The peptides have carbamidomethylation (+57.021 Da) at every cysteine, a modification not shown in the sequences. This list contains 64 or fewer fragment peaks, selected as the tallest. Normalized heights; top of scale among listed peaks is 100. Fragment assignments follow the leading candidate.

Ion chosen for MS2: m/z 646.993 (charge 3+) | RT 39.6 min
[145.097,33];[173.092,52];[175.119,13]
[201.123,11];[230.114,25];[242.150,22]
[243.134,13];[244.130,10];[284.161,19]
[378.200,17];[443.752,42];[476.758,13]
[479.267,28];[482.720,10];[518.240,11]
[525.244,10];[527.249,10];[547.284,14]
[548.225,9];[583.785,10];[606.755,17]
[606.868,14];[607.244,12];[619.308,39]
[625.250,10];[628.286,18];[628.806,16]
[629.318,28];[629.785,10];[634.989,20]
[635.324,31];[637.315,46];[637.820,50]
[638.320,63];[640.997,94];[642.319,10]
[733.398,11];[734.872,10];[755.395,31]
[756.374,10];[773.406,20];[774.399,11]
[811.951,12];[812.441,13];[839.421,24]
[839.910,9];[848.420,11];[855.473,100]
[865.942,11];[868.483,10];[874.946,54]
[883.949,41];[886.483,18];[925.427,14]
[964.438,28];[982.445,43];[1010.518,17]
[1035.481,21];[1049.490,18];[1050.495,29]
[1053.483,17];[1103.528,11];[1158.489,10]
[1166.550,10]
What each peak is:
precursor-H2O+++ 640.997
y17-H2O++ 874.946
b2 173.092
y9 982.445
y17++ 883.949
a2 145.097
b8-H2O 755.395
y9-H2O 964.438
y16-H2O++ 839.421
internal LAG 242.150
y10-H2O 1035.481
b8 773.406
b9 886.483
y10 1053.483
y8 925.427
y16++ 848.420
internal SL 201.123
y10-H2O++ 518.240
y10++ 527.249
y11 1166.550
b3 244.130
y9-H2O++ 482.720
b9-H2O 868.483
b7-H2O 642.319
y11++ 583.785
y16-NH3++ 839.910
Candidates:
#1 TAATEVSLLAGSEEFNATK: 0.90
Mods: none | Formula: C83H135N21O32 | Monoisotopic mass: 1937.9582 Da | Share of listed intensity explained: 43% | Residues the ladder does not order: T1-A2, T4-L8, S12-K19

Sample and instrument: Conditions of this sample: run type: standard. Fragmented using HCD. Sample: chemically synthesised peptides.